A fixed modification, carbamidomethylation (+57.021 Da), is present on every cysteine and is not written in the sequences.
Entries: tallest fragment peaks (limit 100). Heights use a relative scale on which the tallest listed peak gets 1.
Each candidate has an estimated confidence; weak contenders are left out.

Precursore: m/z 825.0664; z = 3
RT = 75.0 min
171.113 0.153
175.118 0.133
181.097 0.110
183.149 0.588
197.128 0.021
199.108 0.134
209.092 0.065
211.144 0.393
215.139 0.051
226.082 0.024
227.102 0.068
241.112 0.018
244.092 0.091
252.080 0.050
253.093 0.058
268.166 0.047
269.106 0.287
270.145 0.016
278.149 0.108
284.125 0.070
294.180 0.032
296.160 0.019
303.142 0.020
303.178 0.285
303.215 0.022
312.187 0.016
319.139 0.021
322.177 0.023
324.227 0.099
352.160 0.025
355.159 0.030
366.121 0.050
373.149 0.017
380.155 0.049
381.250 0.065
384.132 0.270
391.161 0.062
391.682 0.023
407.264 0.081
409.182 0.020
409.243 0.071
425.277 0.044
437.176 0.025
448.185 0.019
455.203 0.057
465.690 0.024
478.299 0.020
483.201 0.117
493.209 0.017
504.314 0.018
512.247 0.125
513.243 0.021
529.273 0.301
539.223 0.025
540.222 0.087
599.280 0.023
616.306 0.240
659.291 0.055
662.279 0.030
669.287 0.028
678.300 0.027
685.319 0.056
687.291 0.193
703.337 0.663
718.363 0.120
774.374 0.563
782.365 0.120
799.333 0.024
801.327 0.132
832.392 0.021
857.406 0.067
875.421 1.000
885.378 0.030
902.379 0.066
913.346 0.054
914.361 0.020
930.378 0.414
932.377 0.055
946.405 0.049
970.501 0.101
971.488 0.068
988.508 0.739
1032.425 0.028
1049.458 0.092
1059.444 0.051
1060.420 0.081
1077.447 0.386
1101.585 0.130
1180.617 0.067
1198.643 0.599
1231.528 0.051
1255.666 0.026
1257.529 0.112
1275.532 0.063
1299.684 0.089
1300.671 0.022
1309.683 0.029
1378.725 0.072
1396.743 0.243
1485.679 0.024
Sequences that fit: not identified

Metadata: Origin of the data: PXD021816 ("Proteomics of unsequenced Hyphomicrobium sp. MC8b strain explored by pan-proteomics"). The sample comes from Hyphomicrobium sp. MC8b. Digestion protease: trypsin. The spectra were recorded on Q Exactive HF.